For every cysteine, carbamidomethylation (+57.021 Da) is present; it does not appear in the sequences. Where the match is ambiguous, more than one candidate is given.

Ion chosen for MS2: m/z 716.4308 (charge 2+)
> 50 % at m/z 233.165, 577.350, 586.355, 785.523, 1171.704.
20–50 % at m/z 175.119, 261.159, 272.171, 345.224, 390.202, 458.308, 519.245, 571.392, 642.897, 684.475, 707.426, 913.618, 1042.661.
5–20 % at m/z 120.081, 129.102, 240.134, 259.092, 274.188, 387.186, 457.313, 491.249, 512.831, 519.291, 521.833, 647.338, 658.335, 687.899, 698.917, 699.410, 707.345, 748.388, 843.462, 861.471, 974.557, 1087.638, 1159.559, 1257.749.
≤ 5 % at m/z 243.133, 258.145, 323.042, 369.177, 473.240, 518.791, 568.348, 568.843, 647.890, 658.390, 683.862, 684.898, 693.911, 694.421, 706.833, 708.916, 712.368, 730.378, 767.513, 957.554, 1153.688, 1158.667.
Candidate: FIEEKTLLLAVR, 0.99
PTMs: none; Calculated mass: 1430.8497 Da; Precursor mass error: -1.9 ppm; Matched intensity: 85%; Residues whose order the peaks leave open: none
Matched peaks:
imm F 120.081
y1 175.119
a2 233.165
int(EK-H2O) 240.134
int(IE) 243.133
int(EK) 258.145
int(EE) 259.092
b2 261.159
y2 274.188
y3 345.224
int(EEK-H2O) 369.177
int(EEK) 387.186
b3 390.202
y8 2+ 457.313
y4 458.308
a4 491.249
y9-H2O 2+ 512.831
b4 519.245
y9 2+ 521.833
y5 571.392
y10-H2O 2+ 577.350
y10 2+ 586.355
y11 2+ 642.897
b5 647.338
y6 684.475
precursor-H2O 2+ 707.426
b6-H2O 730.378
b6 748.388
y7-H2O 767.513
y7 785.523
b7-H2O 843.462
b7 861.471
y8 913.618
b8 974.557
y9 1042.661
b9 1087.638
y10-H2O 1153.688
b10 1158.667
y10 1171.704
b11 1257.749

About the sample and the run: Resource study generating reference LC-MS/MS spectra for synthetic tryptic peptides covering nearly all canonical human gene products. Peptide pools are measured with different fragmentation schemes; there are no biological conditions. Sample conditions: run type: standard. MS/MS fragmentation: HCD. Origin: chemical peptide synthesis.